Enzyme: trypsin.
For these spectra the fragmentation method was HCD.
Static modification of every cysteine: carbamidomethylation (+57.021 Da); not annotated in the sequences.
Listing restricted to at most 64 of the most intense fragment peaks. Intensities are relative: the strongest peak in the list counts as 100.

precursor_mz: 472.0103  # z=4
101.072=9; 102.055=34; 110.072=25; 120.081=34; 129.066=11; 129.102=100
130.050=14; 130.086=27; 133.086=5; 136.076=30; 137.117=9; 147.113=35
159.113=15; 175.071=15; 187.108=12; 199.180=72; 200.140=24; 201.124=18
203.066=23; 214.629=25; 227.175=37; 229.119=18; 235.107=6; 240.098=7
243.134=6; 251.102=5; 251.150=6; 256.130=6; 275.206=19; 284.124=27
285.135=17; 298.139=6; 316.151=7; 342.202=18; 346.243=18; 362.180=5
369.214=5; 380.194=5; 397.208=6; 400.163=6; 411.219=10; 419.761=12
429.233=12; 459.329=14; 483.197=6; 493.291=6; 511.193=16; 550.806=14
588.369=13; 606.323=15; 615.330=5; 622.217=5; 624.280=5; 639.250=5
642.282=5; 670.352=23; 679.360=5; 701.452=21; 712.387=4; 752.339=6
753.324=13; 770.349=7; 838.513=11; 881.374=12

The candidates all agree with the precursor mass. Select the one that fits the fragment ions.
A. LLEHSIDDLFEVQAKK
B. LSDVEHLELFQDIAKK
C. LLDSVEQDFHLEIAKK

Best fit: C

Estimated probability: 0.99
Identified fragments:
147.113: y1
275.206: y2
346.243: y3
459.329: y4
588.369: y5
701.452: y6
838.513: y7
419.761: y7^2
493.291: y8^2
550.806: y9^2
679.360: y11^2
227.175: b2
342.202: b3
429.233: b4
129.102: y1-H2O
130.086: y1-NH3
606.323: y10-NH3^2
670.352: y11-H2O^2
411.219: b4-H2O
199.180: a2
159.113: int. SV-CO
175.071: int. DS-CO
187.108: int. SV
200.140: int. AK
201.124: int. LD-CO
203.066: int. DS
229.119: int. LD
243.134: int. LE
251.150: int. HL
285.135: int. FH
298.139: int. LDS-H2O
316.151: int. LDS
362.180: int. HLE-H2O
380.194: int. HLE
400.163: int. DFH
101.072: imm Q
102.055: imm E
110.072: imm H
120.081: imm F